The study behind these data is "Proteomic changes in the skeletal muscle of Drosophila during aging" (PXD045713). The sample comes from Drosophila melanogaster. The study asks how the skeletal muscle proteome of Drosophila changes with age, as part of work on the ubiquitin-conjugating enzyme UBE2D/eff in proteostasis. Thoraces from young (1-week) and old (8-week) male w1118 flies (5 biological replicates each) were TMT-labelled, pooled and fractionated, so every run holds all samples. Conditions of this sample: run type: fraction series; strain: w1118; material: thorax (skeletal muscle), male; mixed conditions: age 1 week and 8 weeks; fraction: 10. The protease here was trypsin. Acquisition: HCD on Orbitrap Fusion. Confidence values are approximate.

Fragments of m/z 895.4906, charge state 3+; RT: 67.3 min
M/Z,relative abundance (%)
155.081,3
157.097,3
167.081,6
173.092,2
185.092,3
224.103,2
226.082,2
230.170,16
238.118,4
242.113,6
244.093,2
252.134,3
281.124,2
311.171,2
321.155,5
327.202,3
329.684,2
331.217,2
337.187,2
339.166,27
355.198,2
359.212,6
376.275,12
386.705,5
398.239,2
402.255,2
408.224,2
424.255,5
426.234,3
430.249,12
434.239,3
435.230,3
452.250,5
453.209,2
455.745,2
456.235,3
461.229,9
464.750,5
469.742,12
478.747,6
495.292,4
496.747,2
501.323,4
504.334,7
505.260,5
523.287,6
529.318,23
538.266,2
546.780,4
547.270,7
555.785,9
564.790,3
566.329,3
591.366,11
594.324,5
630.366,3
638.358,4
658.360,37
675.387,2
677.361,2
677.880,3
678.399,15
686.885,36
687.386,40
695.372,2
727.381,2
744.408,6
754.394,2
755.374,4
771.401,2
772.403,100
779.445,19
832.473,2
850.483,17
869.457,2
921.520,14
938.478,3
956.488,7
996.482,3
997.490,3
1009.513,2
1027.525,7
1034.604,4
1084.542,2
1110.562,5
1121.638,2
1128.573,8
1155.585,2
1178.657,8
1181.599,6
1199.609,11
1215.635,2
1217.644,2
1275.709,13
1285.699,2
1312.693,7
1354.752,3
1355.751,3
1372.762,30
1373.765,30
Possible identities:
1. (+229.16)-EAVENPSATALPPGSLAATSSQK(+229.16) (99%)
Modifications: a TMT 6/10/11-plex tag on the N-terminus and a TMT 6/10/11-plex tag on K23; Chemical formula: C110[13C]8H196N28[15N]2O40; Calculated monoisotopic mass: 2683.4434 Da; Error: +2.4 ppm; Explained intensity: 81%; Order not shown by the fragments: none
Fragment ions:
* 155.081 = internal PG
* 157.097 = internal PS-28
* 167.081 = internal PS-18
* 173.092 = internal AT
* 185.092 = internal PS
* 224.103 = internal PGS-18
* 226.082 = internal EN-18
* 230.170 = whole tag
* 242.113 = internal PGS
* 244.093 = internal EN
* 252.134 = internal PPG
* 331.217 = a1
* 339.166 = internal PPGS
* 355.198 = internal PGSL
* 359.212 = b1
* 376.275 = y1
* 402.255 = a2
* 426.234 = internal PGSLA
* 430.249 = b2
* 452.250 = internal PPGSL
* 501.323 = a3
* 504.334 = y2
* 523.287 = internal PPGSLA
* 529.318 = b3
* 591.366 = y3
* 630.366 = a4
* 638.358 = y11^2
* 658.360 = b4
* 677.880 = y12-18^2
* 678.399 = y4
* 686.885 = y12^2
* 687.386 = y12^2 13C
* 744.408 = a5
* 754.394 = b5-18
* 755.374 = b5-17
* 772.403 = b5
* 779.445 = y5
* 832.473 = y6-18
* 850.483 = y6
* 869.457 = b6
* 921.520 = y7
* 938.478 = b7-18
* 956.488 = b7
* 1009.513 = b8-18
* 1027.525 = b8
* 1034.604 = y8
* 1110.562 = b9-18
* 1121.638 = y9
* 1128.573 = b9
* 1178.657 = y10
* 1181.599 = b10-18
* 1199.609 = b10
* 1275.709 = y11
* 1312.693 = b11
* 1354.752 = y12-18
* 1355.751 = y12-18 13C
* 1372.762 = y12
* 1373.765 = y12 13C